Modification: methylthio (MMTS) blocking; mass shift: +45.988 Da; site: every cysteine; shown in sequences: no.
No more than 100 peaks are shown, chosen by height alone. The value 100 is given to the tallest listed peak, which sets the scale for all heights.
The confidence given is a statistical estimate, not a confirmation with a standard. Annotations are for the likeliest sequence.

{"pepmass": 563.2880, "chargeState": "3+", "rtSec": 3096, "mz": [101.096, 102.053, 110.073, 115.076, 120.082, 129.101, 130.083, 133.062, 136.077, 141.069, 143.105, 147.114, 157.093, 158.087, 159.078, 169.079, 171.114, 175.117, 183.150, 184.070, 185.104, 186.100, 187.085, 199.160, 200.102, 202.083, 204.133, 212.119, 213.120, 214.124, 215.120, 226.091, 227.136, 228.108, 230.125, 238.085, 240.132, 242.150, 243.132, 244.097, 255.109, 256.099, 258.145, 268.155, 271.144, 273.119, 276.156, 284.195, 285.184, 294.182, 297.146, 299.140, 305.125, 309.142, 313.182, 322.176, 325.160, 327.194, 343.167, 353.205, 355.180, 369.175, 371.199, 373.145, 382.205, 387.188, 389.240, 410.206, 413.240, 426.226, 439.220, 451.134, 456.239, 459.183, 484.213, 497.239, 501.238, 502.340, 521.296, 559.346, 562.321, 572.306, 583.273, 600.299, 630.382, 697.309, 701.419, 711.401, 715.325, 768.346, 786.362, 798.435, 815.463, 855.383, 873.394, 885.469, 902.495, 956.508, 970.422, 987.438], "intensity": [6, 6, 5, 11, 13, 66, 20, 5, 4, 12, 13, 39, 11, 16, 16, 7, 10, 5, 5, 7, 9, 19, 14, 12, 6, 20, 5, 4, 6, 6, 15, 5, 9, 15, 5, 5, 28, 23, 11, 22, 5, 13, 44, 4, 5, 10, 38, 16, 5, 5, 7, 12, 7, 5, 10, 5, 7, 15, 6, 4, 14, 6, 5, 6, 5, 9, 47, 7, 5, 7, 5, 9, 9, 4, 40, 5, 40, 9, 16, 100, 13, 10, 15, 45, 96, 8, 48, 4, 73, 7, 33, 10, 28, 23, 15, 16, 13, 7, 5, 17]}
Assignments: 559.346: y5 | 630.382: y6 | 715.325: b6 | 129.101: y1-18 | 701.419: y7 | 389.240: y3 | 600.299: b5 | 258.145: b2 | 147.114: y1 | 276.156: y2 | 786.362: b7 | 815.463: y8 | 240.132: b2-18 | 242.150: int(AGL) | 855.383: b8-18 | 202.083: int(SN) | 987.438: b9 | 284.195: int(GLL) | 159.078: int(AS) | 885.469: y9-17 | 873.394: b8 | 583.273: b5-17 | 902.495: y9 | 243.132: int(LE) | 273.119: int(ASN) | 171.114: int(GL) | 798.435: y8-17 | 572.306: a5 | 387.188: b3 | 697.309: b6-18 | 768.346: b7-18 | 184.070: int(SN-18) | 956.508: y10-17 | 369.175: b3-18 | 200.102: int(AAG) | 413.240: int(GLLE) | 255.109: int(ASN-18)
Candidates, best first:
1. KEENVDASNAAGLLEK: 99%
Modified residues: none | Chemical formula: C70H118N20O28 | Precursor mass error: -0.2 ppm | Matched intensity: 61% | Bonds covered: 12 of 15 | Precursor neutral mass: 1686.842 Da | Residues the ladder does not order: K1-E2, N4-V5, G12-L13

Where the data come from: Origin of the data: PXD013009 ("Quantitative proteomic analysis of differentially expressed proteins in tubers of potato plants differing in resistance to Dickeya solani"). Sample origin: Solanum tuberosum. The sample: material: tuber tissue. Enzyme used for proteolysis: trypsin. Source instrument: Q Exactive.